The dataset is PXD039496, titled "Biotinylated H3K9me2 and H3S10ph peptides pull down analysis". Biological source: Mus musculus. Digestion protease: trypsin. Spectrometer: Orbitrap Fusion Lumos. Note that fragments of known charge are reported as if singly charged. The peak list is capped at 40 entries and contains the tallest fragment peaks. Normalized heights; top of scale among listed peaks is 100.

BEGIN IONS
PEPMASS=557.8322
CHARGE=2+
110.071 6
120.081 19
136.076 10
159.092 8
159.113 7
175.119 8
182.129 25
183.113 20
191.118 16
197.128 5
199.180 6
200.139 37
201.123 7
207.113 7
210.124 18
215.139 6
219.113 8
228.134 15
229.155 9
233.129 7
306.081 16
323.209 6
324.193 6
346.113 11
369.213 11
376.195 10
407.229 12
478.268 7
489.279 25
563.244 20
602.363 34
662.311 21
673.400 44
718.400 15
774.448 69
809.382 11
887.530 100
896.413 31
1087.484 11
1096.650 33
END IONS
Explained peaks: y1 +R (175.119); y3 +NS (376.195); y4 +L (489.279); y5 +L (602.363); y6 +A (673.400); y7 +T (774.448); y8 +L (887.530); b2 +QV (228.134); b2-H2O (210.124); b3-H2O (323.209); b3-NH3 (324.193); a2 (200.139); internal LT-H2O (197.128); internal LT (215.139)
Suggested sequence: QVLTALLNSR, probability 99%
PTMs: none
Theoretical neutral mass: 1113.6506 Da
Precursor mass error: -0.7 ppm
Explained intensity: 52%
Bonds covered: 7 of 9
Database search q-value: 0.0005
Protein match: Histone-lysine N-methyltransferase 2A (Kmt2a, P55200)
Residues: 1648-1657
Measured neutral mass: 1113.650 Da